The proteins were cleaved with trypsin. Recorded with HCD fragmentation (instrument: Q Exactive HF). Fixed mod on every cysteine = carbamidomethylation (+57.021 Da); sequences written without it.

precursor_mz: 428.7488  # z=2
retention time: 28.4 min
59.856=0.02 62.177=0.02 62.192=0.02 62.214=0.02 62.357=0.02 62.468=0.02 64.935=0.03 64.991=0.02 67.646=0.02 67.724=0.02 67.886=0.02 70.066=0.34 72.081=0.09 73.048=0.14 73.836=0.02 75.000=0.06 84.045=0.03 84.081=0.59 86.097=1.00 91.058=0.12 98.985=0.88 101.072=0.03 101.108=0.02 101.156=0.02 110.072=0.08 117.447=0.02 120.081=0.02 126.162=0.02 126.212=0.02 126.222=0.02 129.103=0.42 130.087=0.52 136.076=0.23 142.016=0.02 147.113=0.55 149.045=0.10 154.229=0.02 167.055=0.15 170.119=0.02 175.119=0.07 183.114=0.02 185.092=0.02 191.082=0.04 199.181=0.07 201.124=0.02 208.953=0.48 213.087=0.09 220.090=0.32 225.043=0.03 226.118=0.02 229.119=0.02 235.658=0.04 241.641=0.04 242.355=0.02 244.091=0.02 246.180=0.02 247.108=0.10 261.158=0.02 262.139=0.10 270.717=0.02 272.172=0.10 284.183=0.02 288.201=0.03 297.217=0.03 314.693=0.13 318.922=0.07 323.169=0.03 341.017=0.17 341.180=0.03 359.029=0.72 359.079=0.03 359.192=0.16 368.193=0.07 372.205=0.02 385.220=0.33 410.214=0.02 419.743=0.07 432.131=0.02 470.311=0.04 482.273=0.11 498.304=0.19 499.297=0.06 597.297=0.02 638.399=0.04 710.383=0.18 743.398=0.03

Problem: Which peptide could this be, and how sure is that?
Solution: LDRIPDK (confidence 99%)

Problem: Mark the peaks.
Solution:
86.097,L/I immonium
84.081,K-NH3 immonium
147.113,y1
130.087,y1-NH3
129.103,y1-H2O
70.066,P immonium
385.220,b3
498.304,b4
710.383,b6
359.192,y3
314.693,y5(2+)
482.273,internal DRIP
262.139,y2
419.743,p-H2O(2+)
368.193,b3-NH3
470.311,a4
743.398,y6
341.180,y3-H2O
229.119,b2
372.205,y6(2+)
101.108,K immonium
201.124,a2